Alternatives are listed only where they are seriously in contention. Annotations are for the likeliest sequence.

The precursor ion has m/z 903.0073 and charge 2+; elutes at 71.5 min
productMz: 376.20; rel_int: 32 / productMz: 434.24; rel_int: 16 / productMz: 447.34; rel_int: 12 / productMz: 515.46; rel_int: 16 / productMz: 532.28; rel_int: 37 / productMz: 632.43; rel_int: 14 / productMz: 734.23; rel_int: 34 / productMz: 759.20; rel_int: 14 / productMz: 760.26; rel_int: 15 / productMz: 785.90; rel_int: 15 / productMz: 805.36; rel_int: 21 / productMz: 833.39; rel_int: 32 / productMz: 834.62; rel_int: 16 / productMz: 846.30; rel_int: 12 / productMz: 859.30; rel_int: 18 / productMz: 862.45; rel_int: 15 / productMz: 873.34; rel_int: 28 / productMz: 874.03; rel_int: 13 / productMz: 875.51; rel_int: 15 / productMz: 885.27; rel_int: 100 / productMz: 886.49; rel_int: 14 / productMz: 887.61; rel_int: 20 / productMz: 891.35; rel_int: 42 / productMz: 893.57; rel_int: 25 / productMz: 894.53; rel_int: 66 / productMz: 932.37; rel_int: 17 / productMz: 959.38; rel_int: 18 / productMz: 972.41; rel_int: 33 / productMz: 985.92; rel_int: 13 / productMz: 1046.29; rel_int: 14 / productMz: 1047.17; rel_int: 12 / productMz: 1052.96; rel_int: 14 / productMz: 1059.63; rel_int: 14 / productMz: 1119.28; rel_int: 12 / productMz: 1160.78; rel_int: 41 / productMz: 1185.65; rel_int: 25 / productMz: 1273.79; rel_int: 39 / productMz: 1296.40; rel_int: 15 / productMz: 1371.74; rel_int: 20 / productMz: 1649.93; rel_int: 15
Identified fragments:
m/z 434.24: b2
m/z 532.28: y4
m/z 734.23: b4
m/z 759.20: y6
m/z 760.26: y12++
m/z 805.36: a5
m/z 833.39: b5
m/z 873.34: y7
m/z 932.37: b6
m/z 972.41: y8
m/z 1046.29: b7
m/z 1160.78: b8
m/z 1185.65: y10
m/z 1273.79: b9
m/z 1371.74: y11
Top candidate: [+229.1629]-GFWNVVNNIPFLR
P(correct): 99%
Modified residues: a TMT 6/10/11-plex tag on the N-terminus; Molecular formula: C84[13C]4H130N21[15N]O19; Mass error: +0.7 ppm; Explained intensity: 41%; Taxon: Homo sapiens; Residues the ladder does not order: P10-R13

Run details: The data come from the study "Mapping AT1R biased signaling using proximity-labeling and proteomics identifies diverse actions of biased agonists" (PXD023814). Derived from Homo sapiens. Recorded for this sample: material: cells (streptavidin-enriched proximity-labeled proteins); genotype: doxycycline-inducible AT1R-APEX overexpression; extract: biotin-streptavidin enrichment; method: TMT multiplexed labeling, Orbitrap. Digestion of the proteins employed trypsin. Fragmentation method: CID. Fragment masses are of low resolution, good to about 0.5 m/z.